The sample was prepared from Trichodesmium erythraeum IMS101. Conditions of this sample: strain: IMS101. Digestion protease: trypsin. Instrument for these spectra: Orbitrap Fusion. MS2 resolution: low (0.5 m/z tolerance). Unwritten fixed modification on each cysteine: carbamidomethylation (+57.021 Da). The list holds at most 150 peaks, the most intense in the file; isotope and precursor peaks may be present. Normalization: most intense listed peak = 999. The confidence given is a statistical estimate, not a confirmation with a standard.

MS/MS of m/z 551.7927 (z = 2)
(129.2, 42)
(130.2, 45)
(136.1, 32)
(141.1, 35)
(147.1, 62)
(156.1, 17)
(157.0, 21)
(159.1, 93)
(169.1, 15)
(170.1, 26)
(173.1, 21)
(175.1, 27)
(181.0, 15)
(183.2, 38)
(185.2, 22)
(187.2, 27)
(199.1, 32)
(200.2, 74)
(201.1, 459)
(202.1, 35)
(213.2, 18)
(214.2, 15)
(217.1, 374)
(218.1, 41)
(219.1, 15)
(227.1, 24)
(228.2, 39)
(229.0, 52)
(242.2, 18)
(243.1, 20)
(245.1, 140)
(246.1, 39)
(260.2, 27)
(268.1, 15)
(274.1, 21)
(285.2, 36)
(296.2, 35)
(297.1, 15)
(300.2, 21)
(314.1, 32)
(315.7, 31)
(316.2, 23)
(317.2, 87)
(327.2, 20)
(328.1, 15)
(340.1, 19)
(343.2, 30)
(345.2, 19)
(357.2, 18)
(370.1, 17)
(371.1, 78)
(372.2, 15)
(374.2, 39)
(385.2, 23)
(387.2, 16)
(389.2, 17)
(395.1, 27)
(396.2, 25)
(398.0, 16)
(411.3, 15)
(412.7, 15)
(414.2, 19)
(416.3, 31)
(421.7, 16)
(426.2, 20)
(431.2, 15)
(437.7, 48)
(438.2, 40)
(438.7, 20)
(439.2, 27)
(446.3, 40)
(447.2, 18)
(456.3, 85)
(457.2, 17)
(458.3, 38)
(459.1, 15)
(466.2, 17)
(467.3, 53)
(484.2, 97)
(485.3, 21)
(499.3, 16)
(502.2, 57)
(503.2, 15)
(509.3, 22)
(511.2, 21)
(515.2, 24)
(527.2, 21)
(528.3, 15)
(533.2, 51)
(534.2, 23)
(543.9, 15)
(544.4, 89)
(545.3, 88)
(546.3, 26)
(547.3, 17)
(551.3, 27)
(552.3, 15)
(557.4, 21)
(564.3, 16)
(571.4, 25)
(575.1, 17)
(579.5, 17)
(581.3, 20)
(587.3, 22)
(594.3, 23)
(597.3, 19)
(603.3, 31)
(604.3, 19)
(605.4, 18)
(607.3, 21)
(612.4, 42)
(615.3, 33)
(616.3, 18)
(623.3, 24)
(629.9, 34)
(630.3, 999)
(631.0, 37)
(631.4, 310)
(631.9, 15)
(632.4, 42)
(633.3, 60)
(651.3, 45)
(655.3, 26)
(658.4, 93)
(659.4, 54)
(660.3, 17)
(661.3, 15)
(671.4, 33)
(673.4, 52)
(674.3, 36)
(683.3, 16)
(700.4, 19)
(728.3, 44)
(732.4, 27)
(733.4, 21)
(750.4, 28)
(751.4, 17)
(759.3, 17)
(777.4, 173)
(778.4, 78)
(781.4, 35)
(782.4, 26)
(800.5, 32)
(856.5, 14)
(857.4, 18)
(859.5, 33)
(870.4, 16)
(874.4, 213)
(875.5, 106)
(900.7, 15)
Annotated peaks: y1 = 147.1; y2 = 260.2; y3 = 317.2; y4 = 446.3; y6 = 630.3; y7 = 777.4; y8 = 874.4; b2 = 229.0; y3-NH3 = 300.2; a2 = 201.1; y7 isotope = 778.4; y8 isotope = 875.5
Candidates: {"DIPFPSEGIK": "secure"}
Mods: none
Elemental formula: C51H79N11O16
Calculated mass: 1101.5706 Da
Mass error: +0.2 ppm
Explained intensity: 33%
Cleavages seen: 7 of 9
Protein match: PBS lyase HEAT-like repeat (Tery_0995, Q117F1)
Residues: 96-105
Species: Trichodesmium erythraeum
Neutral mass: 1101.571 Da